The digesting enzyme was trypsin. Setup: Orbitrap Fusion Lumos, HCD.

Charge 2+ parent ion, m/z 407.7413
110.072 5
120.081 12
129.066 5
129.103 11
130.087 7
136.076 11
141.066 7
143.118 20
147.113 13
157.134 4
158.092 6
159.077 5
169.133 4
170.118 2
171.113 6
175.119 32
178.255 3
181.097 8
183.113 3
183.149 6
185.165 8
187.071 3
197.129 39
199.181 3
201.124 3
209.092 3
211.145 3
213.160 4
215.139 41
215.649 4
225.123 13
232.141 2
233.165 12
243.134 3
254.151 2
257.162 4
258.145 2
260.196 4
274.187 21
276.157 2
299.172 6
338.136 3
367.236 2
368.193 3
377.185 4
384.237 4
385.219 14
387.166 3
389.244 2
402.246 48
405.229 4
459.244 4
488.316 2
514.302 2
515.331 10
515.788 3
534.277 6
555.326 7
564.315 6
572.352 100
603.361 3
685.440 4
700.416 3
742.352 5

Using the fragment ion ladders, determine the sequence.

Precursor: m/z 407.7413; charge: 2+; neutral mass: 813.468 Da.

y series, read from the C-terminus, beginning at water plus a proton (19.018):
y1 175.119: +156.101 = R
y2 274.187: +99.068 = V
y3 402.246: +128.059 = Q
y4 515.331: +113.085 = L/I
y5 572.352: +57.021 = G
y6 685.440: +113.088 = L/I
Delta mass, final y ion to intact peptide (MH+): 129.04 = E

The matched peptide is ELGLQVR, calculated mass 813.471 Da. The ladders do not distinguish L from I.

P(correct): 99%
Annotation:
  175.119 y1+
  274.187 y2+
  402.246 y3+
  515.331 y4+
  572.352 y5+
  685.440 y6+
  243.134 b2+
  158.092 y1-NH3+
  257.162 y2-NH3+
  384.237 y3-H2O+
  385.219 y3-NH3+
  555.326 y5-NH3+
  225.123 b2-H2O+
  215.139 a2+
  143.118 internal LG-CO
  171.113 internal LG
  299.172 internal GLQ